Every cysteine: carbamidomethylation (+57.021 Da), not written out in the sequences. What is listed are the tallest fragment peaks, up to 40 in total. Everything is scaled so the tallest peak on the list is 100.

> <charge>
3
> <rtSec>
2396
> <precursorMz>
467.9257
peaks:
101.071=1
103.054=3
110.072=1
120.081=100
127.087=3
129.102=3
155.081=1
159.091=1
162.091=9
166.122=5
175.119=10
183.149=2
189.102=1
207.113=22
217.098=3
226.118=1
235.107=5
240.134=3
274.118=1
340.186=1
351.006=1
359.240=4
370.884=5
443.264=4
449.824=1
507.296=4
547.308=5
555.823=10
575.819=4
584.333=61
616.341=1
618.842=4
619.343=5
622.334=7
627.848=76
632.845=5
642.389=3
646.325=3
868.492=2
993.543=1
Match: FSGPQLRQELAR - 99%
Modifications: none
Error: +2.0 ppm
Bonds covered: 8 of 11
Protein match: Mitogen-activated protein kinase kinase kinase 6 (MAP3K6, O95382)
Protein positions: 250-261
Species: Homo sapiens
Fragment ions:
y1 +R	175.119
y3 +LA	359.240
y5 +QE	616.341
y7++ +LR	443.264
y8++ +Q	507.296
y9++ +P	555.823
y9+++	370.884
y10++ +G	584.333
y11++ +S	627.848
b2 +FS	235.107
y7-NH3	868.492
y9-NH3++	547.308
y10-NH3++	575.819
y11-H2O++	618.842
b2-H2O	217.098
b3-H2O	274.118
a2	207.113
internal GP-CO	127.087
internal GP	155.081
internal PQ	226.118
Imm-Q	101.071
Imm-F	120.081
y11-H2O++ iso1	619.343

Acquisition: organism=Homo sapiens. Digestion protease: trypsin. The fragmentation method was HCD.